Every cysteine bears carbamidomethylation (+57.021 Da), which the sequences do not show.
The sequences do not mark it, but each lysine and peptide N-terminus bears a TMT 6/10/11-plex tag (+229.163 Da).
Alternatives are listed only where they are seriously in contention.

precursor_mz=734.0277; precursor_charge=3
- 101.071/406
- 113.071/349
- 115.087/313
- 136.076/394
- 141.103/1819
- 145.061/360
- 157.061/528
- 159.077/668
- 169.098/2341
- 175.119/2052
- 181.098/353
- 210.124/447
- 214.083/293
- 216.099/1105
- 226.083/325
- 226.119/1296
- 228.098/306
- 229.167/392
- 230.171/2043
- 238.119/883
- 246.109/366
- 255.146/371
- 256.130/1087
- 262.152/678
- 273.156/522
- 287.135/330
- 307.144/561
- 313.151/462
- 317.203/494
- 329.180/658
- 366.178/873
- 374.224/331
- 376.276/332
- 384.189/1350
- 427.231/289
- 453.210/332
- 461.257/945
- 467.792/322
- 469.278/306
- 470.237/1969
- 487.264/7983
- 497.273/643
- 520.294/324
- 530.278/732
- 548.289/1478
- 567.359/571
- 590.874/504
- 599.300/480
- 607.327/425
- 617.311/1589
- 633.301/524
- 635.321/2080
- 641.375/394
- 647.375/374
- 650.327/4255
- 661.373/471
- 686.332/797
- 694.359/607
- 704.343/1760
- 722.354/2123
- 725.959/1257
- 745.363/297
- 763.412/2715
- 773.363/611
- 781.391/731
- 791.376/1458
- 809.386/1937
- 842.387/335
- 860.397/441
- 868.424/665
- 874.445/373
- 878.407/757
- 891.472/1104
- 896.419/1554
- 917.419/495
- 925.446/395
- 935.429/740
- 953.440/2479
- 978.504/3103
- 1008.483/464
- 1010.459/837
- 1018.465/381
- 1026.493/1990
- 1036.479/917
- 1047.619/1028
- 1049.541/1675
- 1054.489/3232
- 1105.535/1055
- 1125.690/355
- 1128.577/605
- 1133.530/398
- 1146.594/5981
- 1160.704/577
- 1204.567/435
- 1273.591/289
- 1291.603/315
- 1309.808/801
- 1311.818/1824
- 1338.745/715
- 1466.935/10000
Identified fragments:
175.119,y1
262.152,y2
487.264,y4
650.327,y5
763.412,y6
891.472,y7
978.504,y8
1049.541,y9
1146.594,y10
317.203,b1
374.224,b2
461.257,b3
548.289,b4
635.321,b5
722.354,b6
809.386,b7
896.419,b8
953.440,b9
1054.489,b10
470.237,y4-NH3
633.301,y5-NH3
874.445,y7-NH3
1128.577,y10-H2O
530.278,b4-H2O
617.311,b5-H2O
704.343,b6-H2O
791.376,b7-H2O
878.407,b8-H2O
935.429,b9-H2O
1036.479,b10-H2O
1133.530,b11-H2O
1204.567,b12-H2O
1291.603,b13-H2O
520.294,a4
607.327,a5
694.359,a6
781.391,a7
868.424,a8
925.446,a9
1026.493,a10
141.103,PA-CO internal
145.061,GS internal
159.077,GT internal
169.098,PA internal
216.099,SQ internal
226.119,PQ internal
228.098,SGT-H2O internal
238.119,GTP-H2O internal
246.109,SGT internal
256.130,GTP internal
287.135,ASQ internal
313.151,PQS internal
329.180,SQL internal
384.189,PASQ internal
497.273,PASQL internal
101.071,immonium Q
136.076,immonium Y
230.171,intact tag
Best candidate: SGSSSSSSGTPASQLYPQSR (0.99)
Formula: C87[13C]4H147N26[15N]O36 | Mass error: +0.3 ppm | Explained intensity: 71% | Cleavages seen: 18 of 19 | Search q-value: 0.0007 | Protein match: Kinesin-like protein KIF3B (KIF3B, O15066) | Location: 723-742 | Order not fixed by the main ion series: P17-Q18

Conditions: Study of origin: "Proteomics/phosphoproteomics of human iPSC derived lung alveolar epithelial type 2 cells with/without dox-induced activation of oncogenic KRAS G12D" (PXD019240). Derived from Homo sapiens. Sample conditions: strain: iPSC line with NKX2-1 GFP and SFTPC tdTomato reporters; material: iPSC-derived alveolar epithelial type 2 cells; genotype: doxycycline-inducible KRAS G12D in AAVS1; extract: whole proteome; tmt mix: doxycycline vs vehicle. The proteins underwent trypsin digestion. Instrument of acquisition: Q Exactive HF-X. Fragment m/z values are singly charged equivalents where a charge could be assigned, and as recorded otherwise.